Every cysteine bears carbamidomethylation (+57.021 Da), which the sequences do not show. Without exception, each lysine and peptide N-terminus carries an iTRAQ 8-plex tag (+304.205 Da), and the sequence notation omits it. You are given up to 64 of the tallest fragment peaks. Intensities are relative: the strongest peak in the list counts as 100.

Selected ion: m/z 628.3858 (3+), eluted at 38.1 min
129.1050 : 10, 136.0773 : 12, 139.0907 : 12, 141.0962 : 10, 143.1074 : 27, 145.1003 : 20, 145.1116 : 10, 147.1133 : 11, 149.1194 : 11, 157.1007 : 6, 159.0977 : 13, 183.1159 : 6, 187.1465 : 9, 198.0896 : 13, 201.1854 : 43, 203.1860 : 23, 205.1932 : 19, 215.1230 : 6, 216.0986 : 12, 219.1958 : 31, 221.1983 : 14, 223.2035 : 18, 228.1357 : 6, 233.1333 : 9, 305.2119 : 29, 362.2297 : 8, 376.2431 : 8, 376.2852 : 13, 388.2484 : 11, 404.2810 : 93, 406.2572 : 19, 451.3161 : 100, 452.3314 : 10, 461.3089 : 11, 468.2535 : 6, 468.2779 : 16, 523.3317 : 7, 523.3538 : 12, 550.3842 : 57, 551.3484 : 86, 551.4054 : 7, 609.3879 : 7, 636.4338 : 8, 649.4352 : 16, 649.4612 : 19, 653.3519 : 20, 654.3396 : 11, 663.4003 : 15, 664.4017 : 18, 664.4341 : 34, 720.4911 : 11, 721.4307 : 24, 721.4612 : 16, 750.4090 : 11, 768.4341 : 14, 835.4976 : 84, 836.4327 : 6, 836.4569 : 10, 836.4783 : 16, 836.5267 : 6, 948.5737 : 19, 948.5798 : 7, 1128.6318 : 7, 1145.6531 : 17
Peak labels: internal NT (216.0986), internal NL (228.1357), whole tag (305.2119), a_1 (376.2852), b_1 (404.2810), y_1 (451.3161), a_2 (523.3538), y_2 (550.3842), b_2 (551.3484), a_3 (636.4338), y_3 (649.4612), b_3 (664.4341), y_4 (720.4911), b_4 (721.4612), b_5 (835.4976), b_6 (948.5798), b_8-H2O (1145.6531)
ID: VFIGNLNTAVVK
ID confidence: very strong
PTMs: only the fixed ones; Formula: C73[13C]14H147N21[15N]2O22; Calculated mass: 1882.1501 Da; Precursor mass error: -7.7 ppm; From protein: RRM domain-containing protein (RALY, A0ABI8A8Z7); Residues: 23-34; Protein's organism: Felis catus; Observed mass: 1882.136 Da

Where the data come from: The sample was sourced from Felis catus. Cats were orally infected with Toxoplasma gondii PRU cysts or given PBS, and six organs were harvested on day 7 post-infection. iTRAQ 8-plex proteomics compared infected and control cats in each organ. Recorded for this sample: time: 7 days post-infection. The protein sample was treated with trypsin for digestion. Instrument of acquisition: TripleTOF 5600.